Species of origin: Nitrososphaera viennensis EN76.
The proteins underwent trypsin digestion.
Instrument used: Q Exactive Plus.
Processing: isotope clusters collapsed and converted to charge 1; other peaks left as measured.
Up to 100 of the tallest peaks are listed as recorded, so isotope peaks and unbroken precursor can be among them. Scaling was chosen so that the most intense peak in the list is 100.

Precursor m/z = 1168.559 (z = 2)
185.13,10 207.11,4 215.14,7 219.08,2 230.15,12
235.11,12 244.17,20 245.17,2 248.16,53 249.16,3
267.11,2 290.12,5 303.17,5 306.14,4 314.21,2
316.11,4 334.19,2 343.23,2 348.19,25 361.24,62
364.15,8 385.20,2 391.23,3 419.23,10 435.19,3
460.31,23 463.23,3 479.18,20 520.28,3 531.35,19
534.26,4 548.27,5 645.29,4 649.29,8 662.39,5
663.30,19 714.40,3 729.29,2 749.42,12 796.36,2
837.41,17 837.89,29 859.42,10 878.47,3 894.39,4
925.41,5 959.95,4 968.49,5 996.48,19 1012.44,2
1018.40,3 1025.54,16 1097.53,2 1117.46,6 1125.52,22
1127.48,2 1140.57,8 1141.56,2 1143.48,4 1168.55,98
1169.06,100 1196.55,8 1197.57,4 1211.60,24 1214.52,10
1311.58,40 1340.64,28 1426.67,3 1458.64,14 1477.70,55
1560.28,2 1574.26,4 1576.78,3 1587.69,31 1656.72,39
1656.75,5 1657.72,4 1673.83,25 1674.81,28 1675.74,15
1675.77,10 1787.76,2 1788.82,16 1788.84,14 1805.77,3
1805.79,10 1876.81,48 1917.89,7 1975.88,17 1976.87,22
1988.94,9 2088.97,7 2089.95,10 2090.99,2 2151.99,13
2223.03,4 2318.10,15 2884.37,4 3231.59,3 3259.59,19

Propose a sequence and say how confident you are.
LAYAEDPVHEADFESMAVLTK [very strong]

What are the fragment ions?
y2 at 248.16 | y3 at 361.24 | y4 at 460.31 | y5 at 531.35 | y6 at 662.39 | y7 at 749.42 | y8 at 878.47 | y9 at 1025.54 | y10 at 1140.57 | y11 at 1211.60 | y12 at 1340.64 | y13 at 1477.70 | y14 at 1576.78 | y15 at 1673.83 | y15^2+ at 837.41 | y16 at 1788.84 | y17 at 1917.89 | y18 at 1988.94 | y19 at 2151.99 | y20 at 2223.03 | b2 at 185.13 | b3 at 348.19 | b4 at 419.23 | b5 at 548.27 | b6 at 663.30 | b8 at 859.42 | b9 at 996.48 | b10 at 1125.52 | b12 at 1311.58 | b14 at 1587.69 | b16 at 1805.77 | b17 at 1876.81 | b18 at 1975.88 | b19 at 2088.97 | y2-H2O at 230.15 | y3-H2O at 343.23 | b6-H2O at 645.29 | b15-H2O at 1656.72 | b16-H2O at 1787.76 | b16-H2O^2+ at 894.39 | a4 at 391.23 | a5 at 520.28 | a9 at 968.49 | a10 at 1097.53 | precursor^2+ at 1168.55 | AY-CO internal at 207.11 | LT internal at 215.14 | SM internal at 219.08 | AY internal at 235.11 | HE internal at 267.11 | SMA internal at 290.12 | AYA internal at 306.14 | VLT internal at 314.21 | AED internal at 316.11 | PVH internal at 334.19 | YAE internal at 364.15 | AYAE internal at 435.19 | PVHE internal at 463.23 | YAED internal at 479.18 | PVHEA internal at 534.26 | PVHEAD internal at 649.29 | y2 isotope at 249.16 | b15-H2O isotope at 1657.72 | b18 isotope at 1976.87

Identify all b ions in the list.
b2, b3, b4, b5, b6, b8, b9, b10, b12, b14, b16, b17, b18 and b19.